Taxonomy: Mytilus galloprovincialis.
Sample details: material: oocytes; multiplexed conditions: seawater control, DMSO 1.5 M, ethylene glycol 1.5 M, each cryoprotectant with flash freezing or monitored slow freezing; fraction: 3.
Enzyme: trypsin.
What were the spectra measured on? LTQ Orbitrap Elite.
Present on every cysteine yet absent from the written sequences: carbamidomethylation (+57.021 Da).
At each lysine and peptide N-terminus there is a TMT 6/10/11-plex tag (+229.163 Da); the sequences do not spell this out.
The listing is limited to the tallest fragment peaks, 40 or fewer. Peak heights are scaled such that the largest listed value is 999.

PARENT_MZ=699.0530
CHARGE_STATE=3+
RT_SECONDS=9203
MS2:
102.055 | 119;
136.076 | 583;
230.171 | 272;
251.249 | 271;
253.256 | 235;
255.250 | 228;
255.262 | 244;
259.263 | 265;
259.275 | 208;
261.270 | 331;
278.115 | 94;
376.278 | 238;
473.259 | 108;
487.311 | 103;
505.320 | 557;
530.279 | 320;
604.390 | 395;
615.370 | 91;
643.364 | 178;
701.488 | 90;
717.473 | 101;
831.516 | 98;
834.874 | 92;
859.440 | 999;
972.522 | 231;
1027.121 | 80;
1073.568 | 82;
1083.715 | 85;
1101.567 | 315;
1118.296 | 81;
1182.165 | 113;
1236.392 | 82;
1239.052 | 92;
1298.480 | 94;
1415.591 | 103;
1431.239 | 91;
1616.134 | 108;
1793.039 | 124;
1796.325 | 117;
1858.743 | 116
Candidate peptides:
1) QDGLTDLEYNLVEK 90%
Precursor error: +5.8 ppm
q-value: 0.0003
From protein: Beta-1,4-galactosyltransferase (MGAL_10B048680, A0A8B6FB89)
Organism: Mytilus galloprovincialis
Fragment assignments: 859.44 = b6, 136.08 = imm Y, 505.32 = y2, 604.39 = y3, 530.28 = b3, 1101.57 = b8, 230.17 = tag ion, 376.28 = y1, 972.52 = b7, 643.36 = b4, 102.06 = imm E, 473.26 = b2, 487.31 = y2-H2O, 717.47 = y4, 831.52 = y5, 278.12 = internal-YN, 615.37 = a4, 1073.57 = a8